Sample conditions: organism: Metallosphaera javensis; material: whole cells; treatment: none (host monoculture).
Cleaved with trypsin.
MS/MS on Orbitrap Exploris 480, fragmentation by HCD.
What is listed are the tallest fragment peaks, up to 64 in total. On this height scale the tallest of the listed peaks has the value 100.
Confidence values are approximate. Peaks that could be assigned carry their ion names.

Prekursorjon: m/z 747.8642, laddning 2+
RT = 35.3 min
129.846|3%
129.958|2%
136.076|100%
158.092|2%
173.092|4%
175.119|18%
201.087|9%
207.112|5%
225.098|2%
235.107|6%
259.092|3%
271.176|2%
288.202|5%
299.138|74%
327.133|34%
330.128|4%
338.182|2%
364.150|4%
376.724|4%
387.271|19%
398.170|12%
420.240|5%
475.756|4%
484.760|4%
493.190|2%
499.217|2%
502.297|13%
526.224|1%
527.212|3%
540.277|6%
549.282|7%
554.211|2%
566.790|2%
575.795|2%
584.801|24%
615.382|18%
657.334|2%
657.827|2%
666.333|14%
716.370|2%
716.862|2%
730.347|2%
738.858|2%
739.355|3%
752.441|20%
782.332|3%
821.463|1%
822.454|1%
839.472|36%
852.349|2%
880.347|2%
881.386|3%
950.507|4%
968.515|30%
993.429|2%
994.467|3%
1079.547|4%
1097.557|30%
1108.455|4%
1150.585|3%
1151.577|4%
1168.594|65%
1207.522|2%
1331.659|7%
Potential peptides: none found
Measured neutral mass: 1493.714 Da